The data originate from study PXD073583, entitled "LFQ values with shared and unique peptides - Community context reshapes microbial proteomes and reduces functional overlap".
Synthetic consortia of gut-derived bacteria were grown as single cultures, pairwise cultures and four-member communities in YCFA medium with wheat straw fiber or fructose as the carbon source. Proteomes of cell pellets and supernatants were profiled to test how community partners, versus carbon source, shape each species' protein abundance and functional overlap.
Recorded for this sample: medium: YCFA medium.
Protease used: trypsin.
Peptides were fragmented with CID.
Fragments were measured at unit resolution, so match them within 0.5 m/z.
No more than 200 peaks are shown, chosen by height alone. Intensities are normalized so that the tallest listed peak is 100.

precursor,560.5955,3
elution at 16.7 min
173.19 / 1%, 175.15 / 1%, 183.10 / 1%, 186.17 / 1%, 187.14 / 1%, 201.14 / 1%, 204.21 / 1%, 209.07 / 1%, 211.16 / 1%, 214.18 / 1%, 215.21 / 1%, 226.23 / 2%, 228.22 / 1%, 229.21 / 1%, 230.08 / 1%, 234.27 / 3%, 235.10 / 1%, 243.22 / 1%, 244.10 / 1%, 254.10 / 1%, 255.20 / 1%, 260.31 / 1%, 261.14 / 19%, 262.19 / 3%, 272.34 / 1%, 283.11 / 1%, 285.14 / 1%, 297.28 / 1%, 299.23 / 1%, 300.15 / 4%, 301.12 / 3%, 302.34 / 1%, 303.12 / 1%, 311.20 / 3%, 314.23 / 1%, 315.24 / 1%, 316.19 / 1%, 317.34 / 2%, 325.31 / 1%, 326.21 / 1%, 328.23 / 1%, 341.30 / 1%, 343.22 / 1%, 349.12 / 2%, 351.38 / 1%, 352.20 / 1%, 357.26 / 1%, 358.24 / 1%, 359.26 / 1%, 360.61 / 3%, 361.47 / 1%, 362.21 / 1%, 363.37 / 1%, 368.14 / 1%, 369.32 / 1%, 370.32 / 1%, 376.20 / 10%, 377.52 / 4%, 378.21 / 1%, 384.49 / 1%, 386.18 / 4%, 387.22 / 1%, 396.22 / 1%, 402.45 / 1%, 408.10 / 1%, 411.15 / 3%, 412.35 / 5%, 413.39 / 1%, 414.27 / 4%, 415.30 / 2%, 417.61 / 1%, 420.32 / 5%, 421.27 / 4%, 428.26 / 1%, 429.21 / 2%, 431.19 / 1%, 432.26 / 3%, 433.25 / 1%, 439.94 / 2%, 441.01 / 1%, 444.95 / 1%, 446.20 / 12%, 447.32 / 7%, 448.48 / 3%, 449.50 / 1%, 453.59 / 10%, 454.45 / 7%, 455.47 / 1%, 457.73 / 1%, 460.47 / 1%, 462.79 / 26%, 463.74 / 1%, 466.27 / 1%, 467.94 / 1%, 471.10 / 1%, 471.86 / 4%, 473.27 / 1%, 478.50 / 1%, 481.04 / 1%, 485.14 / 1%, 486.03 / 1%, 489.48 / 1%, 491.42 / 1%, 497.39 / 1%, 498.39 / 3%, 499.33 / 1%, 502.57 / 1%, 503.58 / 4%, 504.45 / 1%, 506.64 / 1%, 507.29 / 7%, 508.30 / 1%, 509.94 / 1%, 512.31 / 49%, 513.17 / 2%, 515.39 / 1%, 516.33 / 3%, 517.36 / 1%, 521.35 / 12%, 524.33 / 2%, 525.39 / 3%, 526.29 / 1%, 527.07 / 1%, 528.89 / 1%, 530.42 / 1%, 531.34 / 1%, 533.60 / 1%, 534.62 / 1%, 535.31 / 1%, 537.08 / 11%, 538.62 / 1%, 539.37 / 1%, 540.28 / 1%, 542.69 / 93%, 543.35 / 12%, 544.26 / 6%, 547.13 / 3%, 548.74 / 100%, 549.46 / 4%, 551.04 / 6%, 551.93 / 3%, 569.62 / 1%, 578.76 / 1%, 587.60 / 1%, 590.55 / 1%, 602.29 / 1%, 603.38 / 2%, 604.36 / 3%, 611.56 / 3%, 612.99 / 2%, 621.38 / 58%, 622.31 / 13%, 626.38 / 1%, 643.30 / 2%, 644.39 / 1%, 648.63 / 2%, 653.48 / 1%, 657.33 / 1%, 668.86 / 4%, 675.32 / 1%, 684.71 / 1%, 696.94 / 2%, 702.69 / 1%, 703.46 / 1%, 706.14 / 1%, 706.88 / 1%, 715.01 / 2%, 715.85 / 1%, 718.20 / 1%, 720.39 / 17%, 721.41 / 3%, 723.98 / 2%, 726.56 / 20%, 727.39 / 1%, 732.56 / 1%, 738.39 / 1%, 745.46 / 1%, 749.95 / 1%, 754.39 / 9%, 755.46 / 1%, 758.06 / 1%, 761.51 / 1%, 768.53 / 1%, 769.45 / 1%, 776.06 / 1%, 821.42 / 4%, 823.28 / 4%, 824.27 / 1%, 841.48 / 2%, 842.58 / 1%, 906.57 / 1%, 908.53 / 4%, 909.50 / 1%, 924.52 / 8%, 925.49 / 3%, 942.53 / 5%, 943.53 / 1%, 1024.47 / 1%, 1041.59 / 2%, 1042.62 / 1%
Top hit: EVDDKGQSTVNSADSK
Certainty: almost certain
Close rivals: none in contention
Precursor error: +0.0 ppm | Matched intensity: 22% | From protein: ATP-dependent Clp protease ATP-binding subunit ClpX (SAMN02745229_00892, A0A1M5V6J9) | Location: 21-36 | Measured neutral mass: 1678.765 Da | Residues the ladder does not order: E1-V2, K5-Q7, A13-D14, S15-K16
Peaks accounted for:
ion	m/z
y6	621.38
y14++	726.56
y7	720.39
y6 13C	622.31
b10-H2O++	521.35
b7-H2O	754.39
y5	507.29
y4	420.32
y9	908.53
y13++	668.86
y8	821.42
y7 13C	721.41
y12++	611.56
y2	234.27
y6-NH3	604.36
b7-H2O 13C	755.46
y9 13C	909.50
y5 13C	508.30